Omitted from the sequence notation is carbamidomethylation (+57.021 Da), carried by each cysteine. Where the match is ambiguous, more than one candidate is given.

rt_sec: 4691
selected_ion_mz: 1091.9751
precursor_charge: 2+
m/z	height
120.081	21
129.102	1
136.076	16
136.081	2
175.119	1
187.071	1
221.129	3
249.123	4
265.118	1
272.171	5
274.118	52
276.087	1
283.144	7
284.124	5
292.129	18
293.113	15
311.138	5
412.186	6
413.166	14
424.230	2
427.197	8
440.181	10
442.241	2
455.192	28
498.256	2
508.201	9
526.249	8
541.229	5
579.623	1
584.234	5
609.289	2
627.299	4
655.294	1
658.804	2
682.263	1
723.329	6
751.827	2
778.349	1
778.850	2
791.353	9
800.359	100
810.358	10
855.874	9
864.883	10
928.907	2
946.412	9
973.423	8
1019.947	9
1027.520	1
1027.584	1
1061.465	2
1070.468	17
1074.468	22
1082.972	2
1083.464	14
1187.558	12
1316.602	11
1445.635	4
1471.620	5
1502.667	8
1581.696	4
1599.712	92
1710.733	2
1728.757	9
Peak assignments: 810.358 y7; 973.423 y8 +Y; 1074.468 y9 +T; 1187.558 y10 +I; 1316.602 y11 +E; 658.804 y11++; 1445.635 y12 +E; 723.329 y12++; 1502.667 y13 +G; 751.827 y13++; 1599.712 y14 +P; 800.359 y14++; 1728.757 y15 +E; 864.883 y15++; 946.412 y16++ +Y; 1019.947 y17++ +F; 292.129 b2 +[Carbamyl]-TF; 455.192 b3 +Y; 584.234 b4 +E; 1581.696 y14-H2O; 791.353 y14-H2O++; 1710.733 y15-H2O; 855.874 y15-H2O++; 274.118 b2-H2O; 427.197 a3; 1082.972 prec-H2O++; 1083.464 prec-NH3++; 187.071 internal GE; 120.081 imm. F; 136.076 imm. Y
Top hit: [Carbamyl]-TFYEPGEEITYSCKPGYV (confidence 90%)
Bond coverage: 11 of 17
Measured neutral mass: 2181.936 Da

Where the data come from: Taxon: Homo sapiens. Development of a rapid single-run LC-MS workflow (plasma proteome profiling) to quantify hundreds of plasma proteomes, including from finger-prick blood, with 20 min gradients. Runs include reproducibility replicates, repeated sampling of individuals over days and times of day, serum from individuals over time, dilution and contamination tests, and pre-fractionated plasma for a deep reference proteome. Experimental condition: extract: depleted plasma, basic reversed-phase peptide fraction; fraction: 5. The peptide ions were fragmented by HCD.